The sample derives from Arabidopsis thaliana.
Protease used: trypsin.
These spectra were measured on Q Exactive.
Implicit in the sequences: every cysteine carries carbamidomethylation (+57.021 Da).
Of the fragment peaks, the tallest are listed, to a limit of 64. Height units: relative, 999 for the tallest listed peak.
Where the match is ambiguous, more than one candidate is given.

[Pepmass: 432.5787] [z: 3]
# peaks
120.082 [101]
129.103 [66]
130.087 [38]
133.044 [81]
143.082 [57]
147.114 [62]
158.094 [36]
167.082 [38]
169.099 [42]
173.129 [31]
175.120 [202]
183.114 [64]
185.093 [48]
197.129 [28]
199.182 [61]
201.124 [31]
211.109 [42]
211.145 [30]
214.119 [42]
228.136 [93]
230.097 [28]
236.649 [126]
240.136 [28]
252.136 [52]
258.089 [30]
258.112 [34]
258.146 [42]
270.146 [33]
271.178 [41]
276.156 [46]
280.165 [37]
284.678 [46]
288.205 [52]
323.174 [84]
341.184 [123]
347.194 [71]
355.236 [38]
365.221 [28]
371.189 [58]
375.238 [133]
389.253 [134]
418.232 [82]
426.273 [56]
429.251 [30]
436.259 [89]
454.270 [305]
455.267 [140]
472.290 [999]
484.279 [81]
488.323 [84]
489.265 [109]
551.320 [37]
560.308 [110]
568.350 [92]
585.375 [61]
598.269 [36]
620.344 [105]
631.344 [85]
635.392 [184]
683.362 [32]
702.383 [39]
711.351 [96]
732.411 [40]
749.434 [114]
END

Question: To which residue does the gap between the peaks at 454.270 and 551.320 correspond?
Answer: Delta = 97.050; match: proline (P) (residue mass 97.053).

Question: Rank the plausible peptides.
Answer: IPATAPCIPSIR
How sure: near certain

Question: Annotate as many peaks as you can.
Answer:
ion	m/z
y1	175.120
y2	288.205
y3	375.238
y4	472.290
y4^2+	236.649
y5	585.375
b2	211.145
b5	454.270
b6	551.320
b7	711.351
y1-NH3	158.094
y2-NH3	271.178
y4-NH3	455.267
y4-NH3^2+	228.136
y5-NH3	568.350
y5-NH3^2+	284.678
b4-H2O	365.221
b5-H2O	436.259
a5	426.273
a7	683.362
int PS-H2O	167.082
int PA	169.099
int SI-CO	173.129
int SI-H2O	183.114
int PS	185.093
int SI	201.124
int PAT-H2O	252.136
int PAT	270.146
int PATA	341.184
int PATAPC	598.269
immonium C(cam)	133.044

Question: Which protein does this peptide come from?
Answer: Transaldolase (AN1_LOCUS22108, A0A654G0W2), residues 210 to 221 (not unique: other genes encoding it, 1).

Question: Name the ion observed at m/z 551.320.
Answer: What appears at m/z 551.320 is b6, namely the first 6 residues (IPATAP), charge 1+.

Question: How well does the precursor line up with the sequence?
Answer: Theoretical m/z 432.5762; mass error +5.8 ppm.

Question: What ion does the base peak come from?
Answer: m/z 472.290 is y4: the last 4 residues (PSIR), charge 1+.